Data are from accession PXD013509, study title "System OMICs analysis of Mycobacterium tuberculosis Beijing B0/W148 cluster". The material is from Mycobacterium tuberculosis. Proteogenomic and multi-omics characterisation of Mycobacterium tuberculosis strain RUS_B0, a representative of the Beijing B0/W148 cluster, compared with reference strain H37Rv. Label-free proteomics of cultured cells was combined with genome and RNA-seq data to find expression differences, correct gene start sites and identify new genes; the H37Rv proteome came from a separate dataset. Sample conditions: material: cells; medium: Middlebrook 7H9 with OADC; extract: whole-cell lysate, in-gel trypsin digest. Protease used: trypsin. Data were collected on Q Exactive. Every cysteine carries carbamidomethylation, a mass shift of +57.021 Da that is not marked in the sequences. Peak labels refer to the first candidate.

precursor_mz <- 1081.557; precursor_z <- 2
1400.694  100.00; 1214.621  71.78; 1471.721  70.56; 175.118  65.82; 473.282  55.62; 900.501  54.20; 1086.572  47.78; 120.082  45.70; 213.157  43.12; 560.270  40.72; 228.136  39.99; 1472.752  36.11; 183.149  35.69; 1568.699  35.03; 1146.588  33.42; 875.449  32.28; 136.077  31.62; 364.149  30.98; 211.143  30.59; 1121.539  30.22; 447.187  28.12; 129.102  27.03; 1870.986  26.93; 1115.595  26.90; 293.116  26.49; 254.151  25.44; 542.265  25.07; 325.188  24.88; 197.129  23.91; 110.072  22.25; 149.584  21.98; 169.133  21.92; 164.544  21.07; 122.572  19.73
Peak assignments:
1400.69: y15
1471.72: y16
175.12: y1
473.28: y5
900.50: y9
1086.57: y11
560.27: b5-H2O
136.08: imm. Y
364.15: b3
293.12: b2
Potential peptides:
1. EYALTLAGEGASVVVNDLGGAR, probability 0.90
Modified residues: none; Matched intensity: 41%; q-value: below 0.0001; Protein: Putative short-chain type dehydrogenase/reductase Rv0148 (Rv0148, P96825); Location: 21-42